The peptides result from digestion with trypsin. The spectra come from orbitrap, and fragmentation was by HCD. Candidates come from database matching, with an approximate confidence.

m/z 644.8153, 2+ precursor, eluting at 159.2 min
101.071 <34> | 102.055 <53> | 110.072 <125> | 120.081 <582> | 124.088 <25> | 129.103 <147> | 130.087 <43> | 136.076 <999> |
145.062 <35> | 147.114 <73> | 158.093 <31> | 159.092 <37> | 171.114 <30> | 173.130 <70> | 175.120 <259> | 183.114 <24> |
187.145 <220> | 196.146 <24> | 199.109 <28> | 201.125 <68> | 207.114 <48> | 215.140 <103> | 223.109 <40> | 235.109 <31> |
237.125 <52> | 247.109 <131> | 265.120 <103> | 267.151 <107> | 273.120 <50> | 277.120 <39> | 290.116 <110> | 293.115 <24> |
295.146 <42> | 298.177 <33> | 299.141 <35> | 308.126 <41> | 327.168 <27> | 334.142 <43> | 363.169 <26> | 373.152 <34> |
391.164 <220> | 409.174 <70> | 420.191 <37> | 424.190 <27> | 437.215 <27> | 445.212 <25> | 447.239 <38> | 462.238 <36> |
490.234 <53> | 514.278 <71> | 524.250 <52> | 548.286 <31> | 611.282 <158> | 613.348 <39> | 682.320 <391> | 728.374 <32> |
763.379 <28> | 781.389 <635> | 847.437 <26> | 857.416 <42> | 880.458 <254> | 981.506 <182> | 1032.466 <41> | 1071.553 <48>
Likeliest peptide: GSYTVVASSFDR (99%)
Modified residues: none
Precursor error: +5.1 ppm
Explained intensity: 72%
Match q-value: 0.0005
Precursor neutral mass: 1287.616 Da
Labelled peaks: Imm-F (120.081), Imm-Y (136.076), b2 (145.062), y1-NH3 (158.093), internal-VA (171.114), internal-TV-CO (173.130), y1 (175.120), internal-TV-H2O (183.114), internal-TV (201.125), internal-SF-CO (207.114), internal-SF (235.109), internal-YT-CO (237.125), internal-YT-H2O (247.109), internal-YT (265.120), y2-NH3 (273.120), b3-H2O (290.116), b3 (308.126), b4-H2O (391.164), b4 (409.174), y3-NH3 (420.191), y3 (437.215), b5-H2O (490.234), y4 (524.250), y5 (611.282), y6 (682.320), y7-H2O (763.379), y7 (781.389), y8 (880.458), y9 (981.506)